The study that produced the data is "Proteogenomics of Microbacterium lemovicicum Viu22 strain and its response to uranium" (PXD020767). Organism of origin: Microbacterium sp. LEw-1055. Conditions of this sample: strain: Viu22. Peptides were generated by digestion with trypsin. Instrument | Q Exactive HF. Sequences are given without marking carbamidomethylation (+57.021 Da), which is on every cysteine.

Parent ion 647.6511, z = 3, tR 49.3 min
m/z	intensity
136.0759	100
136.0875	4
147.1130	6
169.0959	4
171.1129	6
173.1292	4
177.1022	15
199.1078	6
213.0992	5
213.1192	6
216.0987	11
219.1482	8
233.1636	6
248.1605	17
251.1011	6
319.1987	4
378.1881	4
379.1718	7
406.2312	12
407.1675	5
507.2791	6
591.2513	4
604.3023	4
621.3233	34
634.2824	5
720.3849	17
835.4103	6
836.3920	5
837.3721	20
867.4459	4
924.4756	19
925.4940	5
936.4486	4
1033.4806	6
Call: QTGHTTLDYGFVNTSATK [fairly confident] or QTGHTTLDYGFVNTASTK [doubtful]
The fragments do not clearly separate these candidates.
Chemical formula: C84H129N23O30 | Calculated monoisotopic mass: 1939.9276 Da | Error: +2.0 ppm | Share of listed intensity explained: 71% | Cleavages seen: 9 of 17 | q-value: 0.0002 | Measured neutral mass: 1939.931 Da
Fragment ions (first sequence):
m/z 147.1130: y1
m/z 248.1605: y2
m/z 319.1987: y3
m/z 406.2312: y4
m/z 507.2791: y5
m/z 621.3233: y6
m/z 720.3849: y7
m/z 867.4459: y8
m/z 924.4756: y9
m/z 604.3023: y6-NH3
m/z 407.1675: b4-NH3
m/z 836.3920: b8-H2O
m/z 837.3721: b8-NH3
m/z 216.0987: int NT
m/z 136.0759: immonium Y